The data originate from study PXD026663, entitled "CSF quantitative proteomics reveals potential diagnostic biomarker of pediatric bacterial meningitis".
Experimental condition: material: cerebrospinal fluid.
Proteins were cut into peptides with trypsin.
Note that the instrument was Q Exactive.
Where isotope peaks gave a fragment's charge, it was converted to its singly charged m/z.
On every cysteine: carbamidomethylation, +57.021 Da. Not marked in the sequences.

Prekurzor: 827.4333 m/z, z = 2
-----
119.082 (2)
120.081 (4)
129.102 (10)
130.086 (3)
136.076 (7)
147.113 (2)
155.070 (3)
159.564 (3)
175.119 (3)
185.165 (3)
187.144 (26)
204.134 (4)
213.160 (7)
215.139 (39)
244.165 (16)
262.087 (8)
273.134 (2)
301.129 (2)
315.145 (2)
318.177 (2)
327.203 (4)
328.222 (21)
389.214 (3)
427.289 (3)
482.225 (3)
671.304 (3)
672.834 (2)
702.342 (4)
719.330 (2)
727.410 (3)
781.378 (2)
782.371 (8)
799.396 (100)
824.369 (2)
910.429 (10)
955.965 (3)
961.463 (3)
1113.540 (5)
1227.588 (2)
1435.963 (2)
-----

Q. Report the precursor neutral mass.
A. With 1.00728 as the proton mass, (m/z − 1.00728) × 2 = 1652.852 Da.

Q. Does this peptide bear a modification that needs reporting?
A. No modifications to list.

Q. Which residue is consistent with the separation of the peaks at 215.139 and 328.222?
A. The interval measures 113.083 and matches leucine or isoleucine (L/I), residue mass 113.084.

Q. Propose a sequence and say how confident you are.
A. TIIVNWQPPSEANGK, 99%

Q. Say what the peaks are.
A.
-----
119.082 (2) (n/a)
120.081 (4) (n/a)
129.102 (10) (y1-H2O+)
130.086 (3) (y1-NH3+)
136.076 (7) (n/a)
147.113 (2) (y1+)
155.070 (3) (n/a)
159.564 (3) (n/a)
175.119 (3) (n/a)
185.165 (3) (int IV-CO)
187.144 (26) (a2+)
204.134 (4) (y2+)
213.160 (7) (int IV)
215.139 (39) (b2+)
244.165 (16) (n/a)
262.087 (8) (n/a)
273.134 (2) (int NW-CO)
301.129 (2) (int NW)
315.145 (2) (int WQ)
318.177 (2) (y3+)
327.203 (4) (int IVN)
328.222 (21) (b3+)
389.214 (3) (y4+)
427.289 (3) (b4+)
482.225 (3) (int PPSEA)
671.304 (3) (n/a)
672.834 (2) (n/a)
702.342 (4) (y7+)
719.330 (2) (n/a)
727.410 (3) (b6+)
781.378 (2) (y8-H2O+)
782.371 (8) (y8-NH3+)
799.396 (100) (y8+)
824.369 (2) (n/a)
910.429 (10) (y9-NH3+)
955.965 (3) (n/a)
961.463 (3) (n/a)
1113.540 (5) (y10+)
1227.588 (2) (n/a)
1435.963 (2) (n/a)
-----

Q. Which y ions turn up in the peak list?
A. y1, y2, y3, y4, y7, y8 and y10.

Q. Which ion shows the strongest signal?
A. The peak at m/z 799.396 is y8+: the last 8 residues (PPSEANGK), charge 1+.

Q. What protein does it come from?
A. Neogenin (NEO1, Q92859), residues 972 to 986.

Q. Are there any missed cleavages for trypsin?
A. It has none.